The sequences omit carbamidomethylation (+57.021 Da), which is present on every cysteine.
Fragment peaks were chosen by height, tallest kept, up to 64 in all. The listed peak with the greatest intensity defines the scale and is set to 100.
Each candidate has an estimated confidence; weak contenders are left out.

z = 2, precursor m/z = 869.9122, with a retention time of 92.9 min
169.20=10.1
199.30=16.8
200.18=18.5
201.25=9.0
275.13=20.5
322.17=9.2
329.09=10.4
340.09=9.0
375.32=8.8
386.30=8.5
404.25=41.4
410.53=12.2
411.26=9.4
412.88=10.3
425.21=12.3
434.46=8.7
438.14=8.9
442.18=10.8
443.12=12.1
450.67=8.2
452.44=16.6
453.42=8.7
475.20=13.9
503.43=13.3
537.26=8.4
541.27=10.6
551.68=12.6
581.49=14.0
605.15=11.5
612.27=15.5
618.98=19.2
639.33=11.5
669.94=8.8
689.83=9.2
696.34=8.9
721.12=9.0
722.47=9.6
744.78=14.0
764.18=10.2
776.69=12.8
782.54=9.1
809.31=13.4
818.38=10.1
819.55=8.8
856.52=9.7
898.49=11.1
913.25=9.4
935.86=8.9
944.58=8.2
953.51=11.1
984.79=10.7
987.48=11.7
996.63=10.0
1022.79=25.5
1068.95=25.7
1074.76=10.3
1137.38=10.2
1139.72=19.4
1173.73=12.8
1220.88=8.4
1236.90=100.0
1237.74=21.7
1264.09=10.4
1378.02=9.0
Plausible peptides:
1. (pyro)-QYEVPASATLDEASFK	almost certain, 99%
Calculated monoisotopic mass: 1737.8097 Da; Error: +0.1 ppm; Source protein: peptidylprolyl isomerase (DR_0071, Q9RY79); Protein positions: 461-476; Protein's organism: Deinococcus radiodurans
Annotation: y4 at 452.44; y5 at 581.49; y6 at 696.34; y11 at 1139.72; y12 at 1236.90; y12++ at 618.98; b2 at 275.13; b3 at 404.25; b4 at 503.43; y4-H2O at 434.46; b3-H2O at 386.30; y12 iso1 at 1237.74

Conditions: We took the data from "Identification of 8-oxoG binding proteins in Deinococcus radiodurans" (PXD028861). The sample was taken from Deinococcus radiodurans R1 = ATCC 13939 = DSM 20539. Conditions of this sample: strain: R1 (ATCC 13939); material: whole-cell lysate; genotype: wild type; treatment: 8-oxoG-modified RNA bait; medium: TGY; time: harvested at OD600 0.8; extract: RNA affinity pull-down eluate. Proteolytic enzyme: trypsin. Ion dissociation was performed by HCD. MS2 resolution: low (0.5 m/z tolerance).